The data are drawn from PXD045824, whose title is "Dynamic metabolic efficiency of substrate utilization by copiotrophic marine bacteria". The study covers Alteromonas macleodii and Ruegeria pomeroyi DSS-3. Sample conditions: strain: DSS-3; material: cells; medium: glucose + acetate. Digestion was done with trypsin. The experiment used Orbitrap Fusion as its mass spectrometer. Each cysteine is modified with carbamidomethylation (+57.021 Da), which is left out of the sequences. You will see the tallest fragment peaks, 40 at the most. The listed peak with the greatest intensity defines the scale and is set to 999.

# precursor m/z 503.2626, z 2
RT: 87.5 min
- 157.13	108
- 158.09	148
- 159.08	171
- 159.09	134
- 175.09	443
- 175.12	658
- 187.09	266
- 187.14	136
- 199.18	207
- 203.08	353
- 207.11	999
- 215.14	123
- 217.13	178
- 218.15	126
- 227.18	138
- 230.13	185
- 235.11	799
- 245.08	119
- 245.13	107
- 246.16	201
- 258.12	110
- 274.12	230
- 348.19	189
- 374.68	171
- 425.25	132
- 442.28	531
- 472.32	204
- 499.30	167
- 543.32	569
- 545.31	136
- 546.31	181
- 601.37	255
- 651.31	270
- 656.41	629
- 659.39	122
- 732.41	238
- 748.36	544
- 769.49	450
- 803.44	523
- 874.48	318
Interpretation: MAAMELLAR
Assignment confidence: almost certain
Modifications: none
Formula: C42H76N12O12S2
Error: -4.0 ppm
Matched intensity: 31%
Bond coverage: 7 of 8
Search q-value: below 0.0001
From protein: Aspartate carbamoyltransferase catalytic subunit (pyrB, Q5LX75)
Residues: 297-305
Species: Ruegeria pomeroyi
Measured neutral mass: 1004.511 Da
Order taken from the database: none
Ion assignments:
| m/z | ion |
|---|---|
| 175.12 | y1 |
| 803.44 | y7 |
| 175.09 | a2 |
| 203.08 | b2 |
| 874.48 | y8 |
| 601.37 | y5 |
| 732.41 | y6 |
| 274.12 | b3 |
| 472.32 | y4 |
| 246.16 | y2 |
| 158.09 | y1-NH3 |
Further peaks fit a co-eluting peptide: AYLLTPLGR (2+, m/z 502.30): b2 235.11, b3 348.19, y4 442.28, y5 543.32, y6 656.41, y7 769.49